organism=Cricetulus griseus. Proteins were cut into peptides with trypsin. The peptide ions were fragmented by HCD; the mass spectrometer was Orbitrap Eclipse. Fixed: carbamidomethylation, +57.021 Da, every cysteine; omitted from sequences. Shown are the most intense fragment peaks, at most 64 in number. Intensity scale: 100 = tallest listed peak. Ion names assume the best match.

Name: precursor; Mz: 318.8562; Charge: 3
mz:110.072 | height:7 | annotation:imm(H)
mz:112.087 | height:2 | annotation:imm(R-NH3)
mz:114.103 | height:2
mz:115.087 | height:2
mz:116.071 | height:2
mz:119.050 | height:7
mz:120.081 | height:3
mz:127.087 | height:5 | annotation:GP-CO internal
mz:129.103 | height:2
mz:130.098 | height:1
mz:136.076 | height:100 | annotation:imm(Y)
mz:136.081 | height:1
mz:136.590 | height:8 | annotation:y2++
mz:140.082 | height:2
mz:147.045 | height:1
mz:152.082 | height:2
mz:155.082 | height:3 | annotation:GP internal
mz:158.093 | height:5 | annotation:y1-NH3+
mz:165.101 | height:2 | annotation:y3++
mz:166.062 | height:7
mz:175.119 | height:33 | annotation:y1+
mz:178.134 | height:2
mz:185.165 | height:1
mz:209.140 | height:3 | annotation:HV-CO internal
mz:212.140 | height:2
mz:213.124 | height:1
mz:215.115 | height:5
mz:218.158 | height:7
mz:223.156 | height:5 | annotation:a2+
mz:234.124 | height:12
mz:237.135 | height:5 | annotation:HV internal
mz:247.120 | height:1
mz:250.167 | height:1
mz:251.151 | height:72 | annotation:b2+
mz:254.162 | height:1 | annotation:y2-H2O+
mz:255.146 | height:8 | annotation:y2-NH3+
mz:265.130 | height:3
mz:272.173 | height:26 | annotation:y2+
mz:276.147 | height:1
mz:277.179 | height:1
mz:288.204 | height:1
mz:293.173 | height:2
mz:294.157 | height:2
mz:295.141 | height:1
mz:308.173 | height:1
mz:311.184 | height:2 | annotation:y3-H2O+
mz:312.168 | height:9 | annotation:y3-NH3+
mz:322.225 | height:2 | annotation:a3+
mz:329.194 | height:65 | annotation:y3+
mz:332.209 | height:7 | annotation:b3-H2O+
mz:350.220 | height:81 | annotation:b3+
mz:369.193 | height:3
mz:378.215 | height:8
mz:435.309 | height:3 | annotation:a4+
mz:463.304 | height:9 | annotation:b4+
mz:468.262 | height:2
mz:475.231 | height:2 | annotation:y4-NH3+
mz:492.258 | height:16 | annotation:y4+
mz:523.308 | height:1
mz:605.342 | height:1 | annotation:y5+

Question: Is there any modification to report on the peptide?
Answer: Modifications to report: none.

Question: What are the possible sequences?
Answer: LHVLYGPR - 0.99

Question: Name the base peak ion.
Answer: What appears at m/z 136.076 is imm(Y), namely the immonium ion of tyrosine.

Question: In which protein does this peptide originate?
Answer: Intercellular adhesion molecule 1 (ICAM1, Q9ERF7), residues 386 to 393.

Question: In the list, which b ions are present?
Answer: b2, b3 and b4.

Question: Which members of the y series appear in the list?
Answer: y1, y2, y3, y4 and y5.